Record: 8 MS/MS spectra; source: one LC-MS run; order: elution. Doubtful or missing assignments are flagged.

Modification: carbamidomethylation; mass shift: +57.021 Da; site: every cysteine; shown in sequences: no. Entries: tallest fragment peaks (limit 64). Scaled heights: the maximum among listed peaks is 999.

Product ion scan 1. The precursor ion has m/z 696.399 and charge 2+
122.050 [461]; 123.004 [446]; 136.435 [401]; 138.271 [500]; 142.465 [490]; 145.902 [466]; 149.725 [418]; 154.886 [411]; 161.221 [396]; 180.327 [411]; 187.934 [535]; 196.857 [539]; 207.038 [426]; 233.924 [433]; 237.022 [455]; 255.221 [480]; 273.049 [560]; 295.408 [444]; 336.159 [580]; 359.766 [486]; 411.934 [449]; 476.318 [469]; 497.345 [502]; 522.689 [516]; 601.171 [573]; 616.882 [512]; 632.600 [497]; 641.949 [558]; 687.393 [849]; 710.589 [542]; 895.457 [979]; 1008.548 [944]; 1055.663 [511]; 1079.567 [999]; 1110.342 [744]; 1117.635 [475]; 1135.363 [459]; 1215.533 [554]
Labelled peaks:
895.457 y(8)+
1008.548 y(9)+
1079.567 y(10)+
497.345 b(5)+
687.393 parent-H2O++
Ranking:
- KAIAIGEFDTAKK, probability 90%

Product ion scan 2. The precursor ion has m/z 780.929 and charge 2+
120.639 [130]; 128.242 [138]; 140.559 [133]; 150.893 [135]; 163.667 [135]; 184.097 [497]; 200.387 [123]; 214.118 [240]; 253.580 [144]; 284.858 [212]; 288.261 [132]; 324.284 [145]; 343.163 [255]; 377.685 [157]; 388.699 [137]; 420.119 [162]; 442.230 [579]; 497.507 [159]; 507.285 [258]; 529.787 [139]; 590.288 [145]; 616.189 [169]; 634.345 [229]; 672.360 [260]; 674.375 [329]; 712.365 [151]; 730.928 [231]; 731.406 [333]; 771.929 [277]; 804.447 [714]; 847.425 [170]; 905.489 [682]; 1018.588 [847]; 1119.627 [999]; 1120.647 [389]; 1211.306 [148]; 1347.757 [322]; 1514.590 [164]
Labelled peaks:
634.345 y(6)+
804.447 y(8)+
905.489 y(9)+
1018.588 y(10)+
1119.627 y(11)+
1347.757 y(12)+
674.375 y(12)++
731.406 y(13)++
214.118 b(2)+
442.230 b(3)+
771.929 parent-H2O++
343.163 int. NK(+100.02)
Ranking:
- VNK(+100.02)TLTGIETSGIK, probability 99%

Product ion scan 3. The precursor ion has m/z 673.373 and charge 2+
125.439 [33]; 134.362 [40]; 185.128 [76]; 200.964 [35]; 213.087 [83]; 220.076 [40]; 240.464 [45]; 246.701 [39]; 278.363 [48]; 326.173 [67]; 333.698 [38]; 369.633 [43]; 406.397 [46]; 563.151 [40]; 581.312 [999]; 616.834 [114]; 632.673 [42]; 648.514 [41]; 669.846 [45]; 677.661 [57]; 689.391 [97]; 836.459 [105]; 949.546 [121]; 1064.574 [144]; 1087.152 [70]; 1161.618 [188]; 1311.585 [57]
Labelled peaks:
689.391 y(5)+
836.459 y(6)+
949.546 y(7)+
1064.574 y(8)+
1161.618 y(9)+
581.312 y(9)++
616.834 y(10)++
185.128 b(2)+
213.087 int. PD
326.173 int. PDL
Ranking:
- IAPDLFNVK(+100.02)TK, probability 55%
- IAPDLFNVKTK(+100.02), probability 45%
Localization is not certain.

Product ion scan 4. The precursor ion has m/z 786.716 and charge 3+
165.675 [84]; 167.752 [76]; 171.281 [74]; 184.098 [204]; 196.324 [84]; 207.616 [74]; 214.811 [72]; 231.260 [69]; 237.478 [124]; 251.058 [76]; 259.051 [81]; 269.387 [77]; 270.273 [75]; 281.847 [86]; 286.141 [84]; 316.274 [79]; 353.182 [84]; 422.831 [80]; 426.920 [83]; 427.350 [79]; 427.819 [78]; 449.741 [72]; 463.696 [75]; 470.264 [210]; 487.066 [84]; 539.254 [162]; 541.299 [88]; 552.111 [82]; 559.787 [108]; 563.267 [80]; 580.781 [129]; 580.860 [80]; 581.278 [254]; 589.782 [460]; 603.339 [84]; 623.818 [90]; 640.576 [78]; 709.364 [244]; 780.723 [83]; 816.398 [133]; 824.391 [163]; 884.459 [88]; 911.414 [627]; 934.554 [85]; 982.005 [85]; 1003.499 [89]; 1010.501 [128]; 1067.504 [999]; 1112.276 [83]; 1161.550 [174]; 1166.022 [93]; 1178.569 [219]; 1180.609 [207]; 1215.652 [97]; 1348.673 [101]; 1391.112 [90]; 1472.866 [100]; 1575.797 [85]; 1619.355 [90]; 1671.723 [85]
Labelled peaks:
539.254 y(5)+
709.364 y(7)+
824.391 y(8)+
911.414 y(9)+
1010.501 y(10)+
1067.504 y(11)+
1180.609 y(12)+
470.264 b(4)+
541.299 b(5)+
816.398 b(7)+
1178.569 b(10)+
589.782 b(10)++
1348.673 b(12)+
1161.550 b(10)-NH3+
580.781 b(10)-H2O++
581.278 b(10)-NH3++
780.723 parent-H2O+++
286.141 int. DGI
Ranking:
- AGLK(+100.02)AM(+15.99)QFNTIGVSDGISM(+15.99)GTK, probability 90%

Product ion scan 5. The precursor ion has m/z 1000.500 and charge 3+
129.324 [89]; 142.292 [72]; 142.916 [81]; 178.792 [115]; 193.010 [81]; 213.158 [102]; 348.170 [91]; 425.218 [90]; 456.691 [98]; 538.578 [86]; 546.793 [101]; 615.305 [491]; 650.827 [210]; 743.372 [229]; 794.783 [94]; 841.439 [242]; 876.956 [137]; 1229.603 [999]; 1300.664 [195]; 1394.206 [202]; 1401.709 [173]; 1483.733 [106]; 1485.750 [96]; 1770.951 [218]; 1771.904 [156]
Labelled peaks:
1229.603 y(11)+
615.305 y(11)++
1300.664 y(12)+
650.827 y(12)++
1401.709 y(13)+
1394.206 y(24)++
213.158 b(2)+
1485.750 b(12)+
743.372 b(12)++
841.439 b(14)-H2O++
876.956 b(15)-H2O++
Ranking:
- LVTTGELYHNEK(+100.02)LTAPQDIQISEDGK, probability 60%
- other, probability 40%

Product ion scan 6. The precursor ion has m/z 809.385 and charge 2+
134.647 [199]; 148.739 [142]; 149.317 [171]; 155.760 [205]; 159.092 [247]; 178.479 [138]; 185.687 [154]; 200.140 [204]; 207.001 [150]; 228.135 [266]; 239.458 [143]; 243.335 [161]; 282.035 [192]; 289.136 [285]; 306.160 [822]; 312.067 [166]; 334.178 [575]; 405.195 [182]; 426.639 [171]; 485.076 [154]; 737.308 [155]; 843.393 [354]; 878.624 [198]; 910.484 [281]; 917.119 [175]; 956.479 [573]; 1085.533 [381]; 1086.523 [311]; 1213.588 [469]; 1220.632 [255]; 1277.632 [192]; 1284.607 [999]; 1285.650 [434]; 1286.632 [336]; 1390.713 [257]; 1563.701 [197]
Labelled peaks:
843.393 y(6)+
956.479 y(7)+
1085.533 y(8)+
1213.588 y(9)+
1284.607 y(10)+
405.195 b(3)+
306.160 a(2)+
159.092 imm(W)
Ranking:
- WFAQELTKM(+15.99)GYK(+100.02), probability 60%
- WFAQELTK(+100.02)M(+15.99)GYK, probability 30%
Localization is not certain.

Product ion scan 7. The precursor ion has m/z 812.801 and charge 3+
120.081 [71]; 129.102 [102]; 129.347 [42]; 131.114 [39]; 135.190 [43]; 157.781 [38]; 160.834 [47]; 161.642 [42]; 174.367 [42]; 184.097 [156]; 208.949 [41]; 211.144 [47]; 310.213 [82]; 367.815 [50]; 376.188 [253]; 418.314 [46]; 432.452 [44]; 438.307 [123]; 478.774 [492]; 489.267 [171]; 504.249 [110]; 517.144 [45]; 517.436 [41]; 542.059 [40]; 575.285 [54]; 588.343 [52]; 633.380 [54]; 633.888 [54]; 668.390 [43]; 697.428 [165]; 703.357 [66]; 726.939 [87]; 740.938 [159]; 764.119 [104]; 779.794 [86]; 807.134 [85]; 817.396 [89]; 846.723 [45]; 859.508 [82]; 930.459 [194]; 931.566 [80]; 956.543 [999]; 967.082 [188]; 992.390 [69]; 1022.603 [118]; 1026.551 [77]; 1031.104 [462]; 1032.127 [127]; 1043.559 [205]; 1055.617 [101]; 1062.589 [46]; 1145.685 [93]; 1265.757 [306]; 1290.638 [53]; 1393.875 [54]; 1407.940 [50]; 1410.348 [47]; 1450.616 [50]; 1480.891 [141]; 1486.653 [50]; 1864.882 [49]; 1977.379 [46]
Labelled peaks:
489.267 y(5)+
588.343 y(6)+
859.508 y(9)+
956.543 y(10)+
478.774 y(10)++
1055.617 y(11)+
1265.757 y(13)+
633.380 y(13)++
1393.875 y(14)+
697.428 y(14)++
931.566 y(18)++
967.082 y(19)++
1031.104 y(20)++
376.188 b(2)+
504.249 b(3)+
575.285 b(4)+
703.357 b(5)+
817.396 b(6)+
930.459 b(7)+
1043.559 b(8)+
740.938 b(12)++
129.102 y(1)-H2O+
1022.603 y(20)-NH3++
807.134 parent-NH3+++
211.144 int. PI
310.213 int. PIV
438.307 int. KPIV
120.081 imm(F)
Ranking:
- FK(+100.02)QAQNIIKPIVPGTIVPSGTK, probability 99%

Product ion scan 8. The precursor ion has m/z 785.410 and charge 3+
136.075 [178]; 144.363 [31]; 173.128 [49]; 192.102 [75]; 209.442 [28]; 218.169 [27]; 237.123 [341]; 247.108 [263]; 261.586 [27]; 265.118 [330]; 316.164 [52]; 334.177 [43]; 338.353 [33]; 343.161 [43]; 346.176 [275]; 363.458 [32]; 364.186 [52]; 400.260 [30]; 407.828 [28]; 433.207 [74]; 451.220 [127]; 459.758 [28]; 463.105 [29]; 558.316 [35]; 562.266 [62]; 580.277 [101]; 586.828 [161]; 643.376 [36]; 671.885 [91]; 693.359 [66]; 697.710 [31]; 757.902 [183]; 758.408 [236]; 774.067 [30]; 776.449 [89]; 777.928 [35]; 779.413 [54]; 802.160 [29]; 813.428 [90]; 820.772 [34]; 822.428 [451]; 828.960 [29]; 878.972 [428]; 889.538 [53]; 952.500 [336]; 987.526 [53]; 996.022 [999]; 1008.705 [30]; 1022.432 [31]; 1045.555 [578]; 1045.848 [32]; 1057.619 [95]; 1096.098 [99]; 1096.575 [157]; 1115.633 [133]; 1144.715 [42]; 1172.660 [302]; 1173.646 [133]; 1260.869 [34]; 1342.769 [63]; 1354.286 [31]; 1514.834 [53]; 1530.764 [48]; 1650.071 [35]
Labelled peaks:
776.449 y(6)+
889.538 y(7)+
1115.633 y(9)+
558.316 y(9)++
1172.660 y(10)+
586.828 y(10)++
643.376 y(11)++
1342.769 y(12)+
671.885 y(12)++
1514.834 y(14)+
757.902 y(14)++
822.428 y(15)++
878.972 y(16)++
952.500 y(17)++
996.022 y(18)++
1045.555 y(19)++
1096.098 y(20)++
265.118 b(2)+
364.186 b(3)+
451.220 b(4)+
813.428 y(15)-H2O++
987.526 y(18)-NH3++
247.108 b(2)-H2O+
346.176 b(3)-H2O+
433.207 b(4)-H2O+
580.277 b(5)-H2O+
693.359 b(6)-H2O+
237.123 a(2)+
779.413 parent-H2O+++
316.164 int. VSF-H2O
334.177 int. VSF
343.161 int. GDGI
136.075 imm(Y)
758.408 y(14)++ isotope
Ranking:
- YTVSFIEGDGIGPEISKSVK(+100.02)K, probability 40%
- YTVSFIEGDGIGPEISKSVKK(+100.02), probability 35%
- YTVSFIEGDGIGPEISK(+100.02)SVKK, probability 25%
Localization is not certain.

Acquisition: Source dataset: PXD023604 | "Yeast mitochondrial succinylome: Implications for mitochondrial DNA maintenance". The biological source of the sample is Saccharomyces cerevisiae. The study maps lysine succinylation of proteins in purified mitochondria of Saccharomyces cerevisiae. Mitoplasts from wild type and an LSC1 deletion strain (succinyl-CoA ligase subunit) were analysed in biological triplicates, with anti-succinyllysine enrichment and a protein background aliquot. Mitoplast proteins acetone-precipitated, reduced, alkylated, trypsin-digested, oxidised with H2O2, C18 SPE; 5% kept for protein background, 95% enriched with anti-succinyllysine antibody resin; LC-MS/MS on LTQ Orbitrap Elite. Sample details: material: mitochondria (mitoplasts); genotype: wild type; extract: anti-succinyllysine enrichment. The protease here was trypsin. Which instrument and fragmentation? LTQ Orbitrap Elite and HCD.